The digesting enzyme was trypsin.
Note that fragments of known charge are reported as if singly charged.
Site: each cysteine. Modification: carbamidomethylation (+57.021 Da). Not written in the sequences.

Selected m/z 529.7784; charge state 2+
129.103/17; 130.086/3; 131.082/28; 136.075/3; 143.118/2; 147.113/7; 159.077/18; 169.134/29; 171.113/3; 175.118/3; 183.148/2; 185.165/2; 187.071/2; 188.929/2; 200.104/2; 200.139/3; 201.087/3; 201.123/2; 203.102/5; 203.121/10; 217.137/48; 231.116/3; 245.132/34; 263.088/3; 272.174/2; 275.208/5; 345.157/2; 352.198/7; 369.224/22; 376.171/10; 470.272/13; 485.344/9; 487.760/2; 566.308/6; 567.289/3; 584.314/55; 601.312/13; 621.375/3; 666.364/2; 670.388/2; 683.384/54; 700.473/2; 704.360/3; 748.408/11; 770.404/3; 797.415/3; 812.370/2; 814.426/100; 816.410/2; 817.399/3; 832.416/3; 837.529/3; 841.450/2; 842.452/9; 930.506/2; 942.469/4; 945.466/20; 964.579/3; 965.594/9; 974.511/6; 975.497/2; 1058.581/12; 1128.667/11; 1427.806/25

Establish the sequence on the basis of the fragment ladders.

Precursor m/z 529.7784 at 2+ works out to 1057.542 Da neutral mass.

The y series is read from the C-terminus and starts from water plus a proton (19.018):
y1 175.118: +156.100 = R
y2 272.174: +97.056 = P
y3 369.224: +97.050 = P
y4 470.272: +101.048 = T
y5 584.314: +114.042 = N
y6 683.384: +99.070 = V
y7 814.426: +131.042 = M
y8 945.466: +131.040 = M
Between the last y ion and the whole peptide (MH+): 113.08 = L/I

b series, N-terminal end first, starting from the mass of a proton (1.007):
b2 245.132: +244.125 = a gap consistent with F + P, or L/I + M
b3 376.171: +131.039 = M

Match = LMMVNTPPR, mass (calc.) = 1057.541 Da. Telling L from I takes more than these masses.

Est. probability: 99%
Fragment annotation:
175.118	y1
203.121	int. MV-CO
217.137	a2
231.116	int. MV
245.132	b2
263.088	int. MM
272.174	y2
345.157	int. MVN
352.198	y3-NH3
369.224	y3
376.171	b3
470.272	y4
566.308	y5-H2O
567.289	y5-NH3
584.314	y5
666.364	y6-NH3
683.384	y6
814.426	y7
945.466	y8